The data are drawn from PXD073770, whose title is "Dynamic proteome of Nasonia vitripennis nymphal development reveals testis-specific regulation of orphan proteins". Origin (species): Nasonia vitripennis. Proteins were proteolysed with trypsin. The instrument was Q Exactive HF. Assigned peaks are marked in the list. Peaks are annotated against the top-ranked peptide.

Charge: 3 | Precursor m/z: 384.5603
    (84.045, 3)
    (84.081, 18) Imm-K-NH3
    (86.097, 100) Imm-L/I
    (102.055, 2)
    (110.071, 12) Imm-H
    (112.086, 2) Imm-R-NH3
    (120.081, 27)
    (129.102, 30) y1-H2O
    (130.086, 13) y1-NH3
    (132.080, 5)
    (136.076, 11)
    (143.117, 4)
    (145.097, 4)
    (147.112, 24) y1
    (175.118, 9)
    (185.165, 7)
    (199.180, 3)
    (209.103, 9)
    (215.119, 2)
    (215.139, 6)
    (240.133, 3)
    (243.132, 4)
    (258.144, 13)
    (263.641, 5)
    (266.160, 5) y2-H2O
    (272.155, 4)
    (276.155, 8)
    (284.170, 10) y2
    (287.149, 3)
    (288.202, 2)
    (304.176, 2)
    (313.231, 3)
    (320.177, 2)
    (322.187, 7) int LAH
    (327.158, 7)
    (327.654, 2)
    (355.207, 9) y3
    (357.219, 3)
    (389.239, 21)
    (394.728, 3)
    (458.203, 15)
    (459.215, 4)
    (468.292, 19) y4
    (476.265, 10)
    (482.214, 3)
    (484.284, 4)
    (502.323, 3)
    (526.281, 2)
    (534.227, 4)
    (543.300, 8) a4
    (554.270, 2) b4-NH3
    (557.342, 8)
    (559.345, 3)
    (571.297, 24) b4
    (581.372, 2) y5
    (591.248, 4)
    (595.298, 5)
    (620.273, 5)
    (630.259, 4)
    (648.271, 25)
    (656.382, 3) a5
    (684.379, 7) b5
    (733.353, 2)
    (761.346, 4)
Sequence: WRDIILAHK
Probability: 99%
Molecular formula: C54H86N16O12; Calculated monoisotopic mass: 1150.6611 Da; Mass error: -1.8 ppm; Intensity explained: 51%; Bond coverage: 5 of 8; Protein: Dipeptidyl peptidase 3 (100117644, A0A7M7H393); Taxon: Nasonia vitripennis; Order taken from the database: W1-I4
Likely co-fragmented peptide: FRDDGGLLEK, charge 3, m/z 383.87; its peaks: y2 276.155, b2 304.176, y3 389.239, y4 502.323, b4 534.227, y5 559.345, b5 591.248, b6 648.271